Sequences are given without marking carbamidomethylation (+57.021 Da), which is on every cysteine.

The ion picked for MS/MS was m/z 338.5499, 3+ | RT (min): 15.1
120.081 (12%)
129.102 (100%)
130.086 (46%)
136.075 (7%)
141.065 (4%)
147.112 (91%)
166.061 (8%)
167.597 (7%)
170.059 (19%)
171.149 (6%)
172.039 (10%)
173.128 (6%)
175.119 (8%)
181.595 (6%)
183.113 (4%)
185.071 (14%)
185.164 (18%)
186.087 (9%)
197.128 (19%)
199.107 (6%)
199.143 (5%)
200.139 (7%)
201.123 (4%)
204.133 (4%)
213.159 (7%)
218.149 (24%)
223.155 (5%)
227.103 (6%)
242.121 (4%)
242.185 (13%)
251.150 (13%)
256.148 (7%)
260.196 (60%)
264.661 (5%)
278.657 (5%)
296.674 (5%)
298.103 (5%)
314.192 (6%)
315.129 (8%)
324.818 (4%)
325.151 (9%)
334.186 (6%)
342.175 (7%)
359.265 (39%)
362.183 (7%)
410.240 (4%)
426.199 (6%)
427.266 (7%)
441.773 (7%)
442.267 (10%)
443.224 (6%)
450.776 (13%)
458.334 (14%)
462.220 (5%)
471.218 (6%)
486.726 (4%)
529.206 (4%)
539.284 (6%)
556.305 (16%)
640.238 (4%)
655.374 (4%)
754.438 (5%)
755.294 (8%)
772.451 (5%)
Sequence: LKGQEVVLK
ID confidence: 99%
Other contenders: none
Theoretical neutral mass: 1012.6281 Da; Intensity explained: 63%; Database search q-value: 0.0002; Residues the ladder does not order: G3-Q4
Assignments:
120.081 (12%) (?)
129.102 (100%) (y1-H2O)
130.086 (46%) (y1-NH3)
136.075 (7%) (?)
141.065 (4%) (?)
147.112 (91%) (y1)
166.061 (8%) (?)
167.597 (7%) (?)
170.059 (19%) (?)
171.149 (6%) (int(VV-CO))
172.039 (10%) (?)
173.128 (6%) (?)
175.119 (8%) (?)
181.595 (6%) (?)
183.113 (4%) (?)
185.071 (14%) (?)
185.164 (18%) (int(VL-CO))
186.087 (9%) (int(GQ))
197.128 (19%) (?)
199.107 (6%) (?)
199.143 (5%) (int(VV))
200.139 (7%) (?)
201.123 (4%) (?)
204.133 (4%) (?)
213.159 (7%) (int(VL))
218.149 (24%) (?)
223.155 (5%) (?)
227.103 (6%) (?)
242.121 (4%) (?)
242.185 (13%) (b2)
251.150 (13%) (?)
256.148 (7%) (?)
260.196 (60%) (y2)
264.661 (5%) (?)
278.657 (5%) (b5^2)
296.674 (5%) (?)
298.103 (5%) (?)
314.192 (6%) (?)
315.129 (8%) (int(GQE))
324.818 (4%) (?)
325.151 (9%) (?)
334.186 (6%) (?)
342.175 (7%) (?)
359.265 (39%) (y3)
362.183 (7%) (?)
410.240 (4%) (b4-NH3)
426.199 (6%) (?)
427.266 (7%) (b4)
441.773 (7%) (y8-H2O^2)
442.267 (10%) (y8-NH3^2)
443.224 (6%) (int(KGQE))
450.776 (13%) (y8^2)
458.334 (14%) (y4)
462.220 (5%) (?)
471.218 (6%) (?)
486.726 (4%) (?)
529.206 (4%) (?)
539.284 (6%) (b5-NH3)
556.305 (16%) (b5)
640.238 (4%) (?)
655.374 (4%) (b6)
754.438 (5%) (b7)
755.294 (8%) (?)
772.451 (5%) (y7)

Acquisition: The biological source of the sample is Arabidopsis thaliana. Recorded for this sample: strain: Col-0; genotype: wild type; material: thylakoid stroma lamellae fraction. Digestion: trypsin. Mass spectrometer Q Exactive, fragmentation HCD.